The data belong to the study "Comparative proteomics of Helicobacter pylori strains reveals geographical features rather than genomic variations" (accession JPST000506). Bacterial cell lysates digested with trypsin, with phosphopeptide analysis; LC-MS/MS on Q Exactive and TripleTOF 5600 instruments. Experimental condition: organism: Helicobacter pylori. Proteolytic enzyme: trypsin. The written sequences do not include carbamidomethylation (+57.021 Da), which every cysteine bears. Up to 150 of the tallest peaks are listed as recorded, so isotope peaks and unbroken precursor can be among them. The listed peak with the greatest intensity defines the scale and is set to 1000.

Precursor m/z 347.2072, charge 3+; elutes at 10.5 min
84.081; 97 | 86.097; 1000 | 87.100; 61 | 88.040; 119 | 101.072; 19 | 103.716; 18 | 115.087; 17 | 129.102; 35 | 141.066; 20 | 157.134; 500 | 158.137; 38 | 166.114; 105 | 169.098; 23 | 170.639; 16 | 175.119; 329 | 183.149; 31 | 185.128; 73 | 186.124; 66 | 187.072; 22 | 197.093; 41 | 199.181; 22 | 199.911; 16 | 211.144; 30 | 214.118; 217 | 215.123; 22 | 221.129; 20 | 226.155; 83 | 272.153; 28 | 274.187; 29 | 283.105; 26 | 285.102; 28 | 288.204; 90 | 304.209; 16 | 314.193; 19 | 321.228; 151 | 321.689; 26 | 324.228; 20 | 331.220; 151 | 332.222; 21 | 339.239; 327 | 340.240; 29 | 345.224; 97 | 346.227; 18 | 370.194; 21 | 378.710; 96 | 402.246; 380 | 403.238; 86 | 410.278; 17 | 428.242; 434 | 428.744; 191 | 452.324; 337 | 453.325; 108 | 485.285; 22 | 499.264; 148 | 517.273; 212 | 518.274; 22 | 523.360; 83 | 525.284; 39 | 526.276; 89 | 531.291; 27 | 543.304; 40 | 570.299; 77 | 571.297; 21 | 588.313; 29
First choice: AIVNVPDRR 0.90
Mods: none
Molecular formula: C44H78N16O13
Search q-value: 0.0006
Precursor neutral mass: 1038.600 Da
Fragment ions:
  175.12 y1+
  331.22 y2+
  166.11 y2++
  543.30 y4+
  272.15 y4++
  321.69 y5++
  378.71 y6++
  428.24 y7++
  185.13 b2+
  314.19 y2-NH3+
  525.28 y4-H2O+
  526.28 y4-NH3+
  370.19 y6-NH3++
  157.13 a2+
  186.12 int VN-CO
  214.12 int VN
  86.10 immonium L/I
  88.04 immonium D
  87.10 immonium L/I isotope
  158.14 a2+ isotope
  215.12 int VN isotope
  332.22 y2+ isotope
  428.74 y7++ isotope
Another precursor seems to contribute: KPIIADGGIR (3+), giving b2+ 226.16, y2+ 288.20, b3+ 339.24, y3+ 345.22, y4+ 402.25, b4+ 452.32, y5+ 517.27, b5+ 523.36, y6+ 588.31